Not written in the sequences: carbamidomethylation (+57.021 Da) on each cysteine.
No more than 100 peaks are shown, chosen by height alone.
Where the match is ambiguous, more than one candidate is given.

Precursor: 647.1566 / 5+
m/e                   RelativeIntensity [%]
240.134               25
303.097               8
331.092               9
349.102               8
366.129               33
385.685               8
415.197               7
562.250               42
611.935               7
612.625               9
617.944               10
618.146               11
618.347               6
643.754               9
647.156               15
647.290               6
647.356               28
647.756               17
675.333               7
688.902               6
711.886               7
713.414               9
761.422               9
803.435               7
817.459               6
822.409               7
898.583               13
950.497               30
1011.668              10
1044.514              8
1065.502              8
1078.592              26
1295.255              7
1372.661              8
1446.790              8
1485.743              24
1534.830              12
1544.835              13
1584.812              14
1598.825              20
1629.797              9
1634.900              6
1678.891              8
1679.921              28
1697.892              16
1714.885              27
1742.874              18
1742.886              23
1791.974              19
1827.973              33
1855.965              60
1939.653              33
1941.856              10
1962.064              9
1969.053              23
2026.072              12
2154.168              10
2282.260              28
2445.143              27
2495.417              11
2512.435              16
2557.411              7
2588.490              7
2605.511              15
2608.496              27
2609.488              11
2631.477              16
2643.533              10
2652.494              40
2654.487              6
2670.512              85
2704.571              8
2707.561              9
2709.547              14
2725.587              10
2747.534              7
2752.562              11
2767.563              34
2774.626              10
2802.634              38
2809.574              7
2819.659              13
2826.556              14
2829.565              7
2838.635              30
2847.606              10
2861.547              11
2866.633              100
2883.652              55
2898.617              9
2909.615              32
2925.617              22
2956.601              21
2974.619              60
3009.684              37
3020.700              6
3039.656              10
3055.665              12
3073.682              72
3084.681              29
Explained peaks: y2+ +W[Dioxidation]E = 366.129, y4+ +PV = 562.250, y5+ +L = 675.333, y6+ +K = 803.435, y7+ +F = 950.497, y8+ +K = 1078.592, y11++ +IGK = 688.902, y22+ = 2631.477, y24+ +DD = 2861.547, y25+ +L = 2974.619, y26+ +V = 3073.682, b15+ = 1629.797, b16+ +L = 1742.886, b17+ +I = 1855.965, b18+ +I = 1969.053, b19+ +G = 2026.072, b20+ +K = 2154.168, b21+ +K = 2282.260, b21+++ = 761.422, b23+ +FK = 2557.411, b24+ +L = 2670.512, b25+ +P = 2767.563, b26+ +V = 2866.633, b27+ +W[Dioxidation] = 3084.681, y25-H2O+ = 2956.601, y26-CH4SO+ = 3009.684, y26-H2O+ = 3055.665, b3-H2O+ = 240.134, b16-CH4SO+ = 1678.891, b17-CH4SO+ = 1791.974, b19-CH4SO+ = 1962.064, b24-H2O+ = 2652.494, b26-CH4SO+ = 2802.634, b27-CH4SO+ = 3020.700, a16+ = 1714.885, a17+ = 1827.973, a26+ = 2838.635, precursor-NH3^5 = 643.754, precursor^5 = 647.156, internal PVW[Dioxidation] = 415.197, precursor^5 isotope = 647.356
Possible peptides:
- GTVLDDSRARGKPM[Oxidation]ELIIGKKFKLPVW[Dioxidation]E, 80%
- GTVLDDSRARGKP[Oxidation]MELIIGKKFKLPVW[Dioxidation]E, 5%
Same sequence; the site is what is uncertain.
Organism: Homo sapiens; Measured neutral mass: 3230.747 Da

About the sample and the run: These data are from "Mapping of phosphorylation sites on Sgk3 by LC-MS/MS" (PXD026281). Taxon: Homo sapiens. Recorded for this sample: strain: HEK 293T cells (expression host); material: purified recombinant Sgk3 protein; extract: GluC digest. For digestion, Glu-C was used. Spectra were acquired on Q Exactive. Charge deconvolution was applied to those fragments whose charge was readable.